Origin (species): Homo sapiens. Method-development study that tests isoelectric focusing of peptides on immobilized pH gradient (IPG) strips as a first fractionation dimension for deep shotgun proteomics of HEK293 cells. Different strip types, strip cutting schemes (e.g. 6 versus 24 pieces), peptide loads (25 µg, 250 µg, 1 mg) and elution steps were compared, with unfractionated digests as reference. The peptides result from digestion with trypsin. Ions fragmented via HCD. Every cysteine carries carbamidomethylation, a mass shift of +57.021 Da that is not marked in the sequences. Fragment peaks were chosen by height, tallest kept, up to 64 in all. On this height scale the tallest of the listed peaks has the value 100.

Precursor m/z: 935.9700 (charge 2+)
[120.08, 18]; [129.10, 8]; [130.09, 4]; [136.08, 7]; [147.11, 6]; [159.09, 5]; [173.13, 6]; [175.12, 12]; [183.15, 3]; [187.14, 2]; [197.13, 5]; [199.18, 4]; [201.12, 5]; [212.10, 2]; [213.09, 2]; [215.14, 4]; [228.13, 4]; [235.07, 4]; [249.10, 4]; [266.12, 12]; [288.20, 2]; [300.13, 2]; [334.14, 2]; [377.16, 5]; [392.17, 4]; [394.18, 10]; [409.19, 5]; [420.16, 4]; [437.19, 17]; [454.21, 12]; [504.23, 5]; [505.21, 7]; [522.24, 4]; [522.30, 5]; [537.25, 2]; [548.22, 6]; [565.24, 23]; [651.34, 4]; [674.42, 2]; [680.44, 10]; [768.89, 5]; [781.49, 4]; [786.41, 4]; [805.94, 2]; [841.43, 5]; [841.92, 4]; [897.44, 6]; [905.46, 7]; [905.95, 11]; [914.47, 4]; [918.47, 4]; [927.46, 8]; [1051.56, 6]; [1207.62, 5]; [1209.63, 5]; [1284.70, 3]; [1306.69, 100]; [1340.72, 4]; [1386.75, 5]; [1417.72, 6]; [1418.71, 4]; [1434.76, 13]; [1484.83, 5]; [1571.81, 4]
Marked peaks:
| m/z | ion |
|---|---|
| 175.12 | y1+ +R |
| 522.30 | y4+ +SLF |
| 651.34 | y5+ +E |
| 1306.69 | y12+ |
| 1434.76 | y13+ +Q |
| 1571.81 | y14+ +H |
| 786.41 | y14++ |
| 300.13 | b2+ +(+43.01)-QQ |
| 437.19 | b3+ +H |
| 565.24 | b4+ +Q |
| 1417.72 | y13-NH3+ |
| 841.43 | y15-H2O++ |
| 841.92 | y15-NH3++ |
| 420.16 | b3-NH3+ |
| 548.22 | b4-NH3+ |
| 409.19 | a3+ |
| 537.25 | a4+ |
| 927.46 | parent-NH3++ |
| 173.13 | int. SI-CO |
| 201.12 | int. SI |
| 266.12 | int. QH |
| 394.18 | int. QHQ |
| 120.08 | imm F |
Best hit: (+43.01)-QQHQPSASSILESLFR (0.99)
Modified residues: carbamylation on the N-terminus
Chemical formula: C80H127N25O27
Precursor mass error: -4.2 ppm
Explained intensity: 58%
Cleavages seen: 6 of 15
Residues whose order the peaks leave open: Q1-Q2, P5-L11, S13-F15